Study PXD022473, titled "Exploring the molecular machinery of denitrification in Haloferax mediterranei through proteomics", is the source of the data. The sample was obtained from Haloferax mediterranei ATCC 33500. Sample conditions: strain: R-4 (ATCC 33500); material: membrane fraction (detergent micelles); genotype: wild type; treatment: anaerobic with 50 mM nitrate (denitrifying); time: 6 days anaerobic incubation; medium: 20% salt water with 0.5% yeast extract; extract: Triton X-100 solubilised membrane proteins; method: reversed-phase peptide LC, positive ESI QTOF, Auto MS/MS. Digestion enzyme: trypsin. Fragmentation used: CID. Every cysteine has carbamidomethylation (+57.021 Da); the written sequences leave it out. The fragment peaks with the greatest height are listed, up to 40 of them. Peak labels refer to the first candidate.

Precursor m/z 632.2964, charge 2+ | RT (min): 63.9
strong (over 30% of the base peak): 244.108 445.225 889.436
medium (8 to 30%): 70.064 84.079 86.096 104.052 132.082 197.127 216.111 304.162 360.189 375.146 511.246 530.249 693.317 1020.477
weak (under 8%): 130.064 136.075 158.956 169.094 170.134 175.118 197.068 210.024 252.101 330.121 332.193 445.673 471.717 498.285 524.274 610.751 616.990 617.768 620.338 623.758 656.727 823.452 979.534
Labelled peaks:
mz,ion
244.108,b2
889.436,y7
445.225,y7++
693.317,y5
70.064,P immonium
530.249,y4
360.189,PVY internal
304.162,y2
375.146,b3
216.111,a2
197.127,PV internal
104.052,M immonium
1020.477,y8
175.118,y1
136.075,Y immonium
Putative peptide: GWMPVYPEER 0.99
Elemental formula: C58H82N14O16S; Calculated monoisotopic mass: 1262.5754 Da; Precursor error: +2.3 ppm; Matched intensity: 64%; Backbone bonds with an ion: 6 of 9; Species: Haloferax mediterranei; Precursor neutral mass: 1262.578 Da; Order not shown by the fragments: G1-W2, P4-V5, P7-E8